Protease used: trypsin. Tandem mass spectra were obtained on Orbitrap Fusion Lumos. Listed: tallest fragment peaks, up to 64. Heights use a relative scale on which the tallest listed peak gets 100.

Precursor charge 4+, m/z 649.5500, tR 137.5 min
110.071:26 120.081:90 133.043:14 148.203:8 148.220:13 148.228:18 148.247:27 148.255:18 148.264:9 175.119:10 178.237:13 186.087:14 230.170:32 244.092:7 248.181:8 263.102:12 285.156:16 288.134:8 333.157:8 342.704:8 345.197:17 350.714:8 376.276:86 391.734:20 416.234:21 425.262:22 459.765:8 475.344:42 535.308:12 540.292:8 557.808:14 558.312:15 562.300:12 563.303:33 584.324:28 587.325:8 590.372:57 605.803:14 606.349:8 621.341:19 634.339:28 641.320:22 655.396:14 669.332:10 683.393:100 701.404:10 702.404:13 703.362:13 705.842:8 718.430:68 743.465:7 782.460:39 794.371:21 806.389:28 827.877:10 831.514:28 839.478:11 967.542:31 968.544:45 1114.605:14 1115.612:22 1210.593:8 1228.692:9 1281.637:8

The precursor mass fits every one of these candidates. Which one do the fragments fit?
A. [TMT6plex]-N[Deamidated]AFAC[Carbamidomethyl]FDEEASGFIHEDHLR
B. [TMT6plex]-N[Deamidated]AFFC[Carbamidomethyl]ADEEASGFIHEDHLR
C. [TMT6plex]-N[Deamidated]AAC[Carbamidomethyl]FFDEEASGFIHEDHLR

Result: A, [TMT6plex]-N[Deamidated]AFAC[Carbamidomethyl]FDEEASGFIHEDHLR.

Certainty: high
Peak assignments:
120.081 F immonium
563.303 b3+
230.170 intact tag
634.339 b4+
806.389 y6+
110.071 H immonium
425.262 y3+
641.320 y11++
416.234 b2+
794.371 b5+
345.197 b1+
605.803 y10++
133.043 C(cam) immonium
535.308 a3+
175.119 y1+
827.877 y14++
669.332 y5+
1281.637 y11+
1210.593 y10+
705.842 y12++
606.349 a4+
540.292 y4+